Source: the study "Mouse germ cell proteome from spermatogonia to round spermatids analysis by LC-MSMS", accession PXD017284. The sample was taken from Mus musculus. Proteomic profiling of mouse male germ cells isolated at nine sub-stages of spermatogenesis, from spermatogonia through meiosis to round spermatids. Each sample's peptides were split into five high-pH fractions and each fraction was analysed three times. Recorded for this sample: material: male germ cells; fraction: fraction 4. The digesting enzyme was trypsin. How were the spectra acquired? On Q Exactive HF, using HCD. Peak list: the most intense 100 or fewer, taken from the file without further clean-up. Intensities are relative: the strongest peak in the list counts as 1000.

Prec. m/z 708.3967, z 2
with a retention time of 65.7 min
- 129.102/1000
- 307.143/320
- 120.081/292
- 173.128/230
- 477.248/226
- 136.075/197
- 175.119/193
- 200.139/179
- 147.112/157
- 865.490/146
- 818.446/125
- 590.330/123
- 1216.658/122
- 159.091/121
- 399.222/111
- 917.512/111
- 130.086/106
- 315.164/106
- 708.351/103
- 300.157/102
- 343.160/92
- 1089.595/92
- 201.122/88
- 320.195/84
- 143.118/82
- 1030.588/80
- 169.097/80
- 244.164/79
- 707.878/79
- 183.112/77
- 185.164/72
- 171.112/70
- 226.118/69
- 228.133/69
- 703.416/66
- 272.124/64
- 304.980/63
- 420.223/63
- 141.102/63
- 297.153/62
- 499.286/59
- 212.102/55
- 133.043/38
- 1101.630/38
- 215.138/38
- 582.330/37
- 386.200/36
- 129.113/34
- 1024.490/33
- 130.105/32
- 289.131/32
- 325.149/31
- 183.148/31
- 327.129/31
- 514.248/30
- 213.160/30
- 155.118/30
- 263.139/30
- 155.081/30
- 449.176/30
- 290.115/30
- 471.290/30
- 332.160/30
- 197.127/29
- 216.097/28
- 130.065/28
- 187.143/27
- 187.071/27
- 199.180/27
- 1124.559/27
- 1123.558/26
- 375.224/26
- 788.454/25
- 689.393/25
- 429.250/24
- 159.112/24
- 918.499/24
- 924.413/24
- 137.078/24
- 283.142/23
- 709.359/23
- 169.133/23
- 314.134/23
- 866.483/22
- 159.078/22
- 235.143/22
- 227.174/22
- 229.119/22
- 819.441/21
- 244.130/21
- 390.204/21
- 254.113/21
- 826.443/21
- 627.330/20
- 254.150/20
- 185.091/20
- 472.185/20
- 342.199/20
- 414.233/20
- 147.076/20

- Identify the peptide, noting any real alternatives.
  AKDALVDIIGIC(cam)K - firm, 99%

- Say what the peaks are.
  129.10 [y1-18], 307.14 [y2], 477.25 [y4], 200.14 [b2], 147.11 [y1], 818.45 [y7], 590.33 [y5], 1216.66 [y11], 399.22 [int DALV], 917.51 [y8], 130.09 [y1-17], 315.16 [b3], 300.16 [int DAL], 1030.59 [y9], 183.11 [b2-17], 703.42 [y6], 420.22 [y3], 297.15 [b3-18], 499.29 [b5], 133.04 [imm. C(cam)], 1101.63 [y10], 386.20 [b4], 289.13 [y2-18], 290.12 [y2-17], 471.29 [a5], 342.20 [int DII]

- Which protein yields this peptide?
  Replication protein A 70 kDa DNA-binding subunit (Rpa1, Q8VEE4), residues 321 to 333.

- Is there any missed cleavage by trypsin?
  Uncut after K2; total 1.

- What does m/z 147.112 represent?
  Identity of m/z 147.112: y1 - the last residue (K), charge 1+.

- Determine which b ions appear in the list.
  b2, b3, b4 and b5.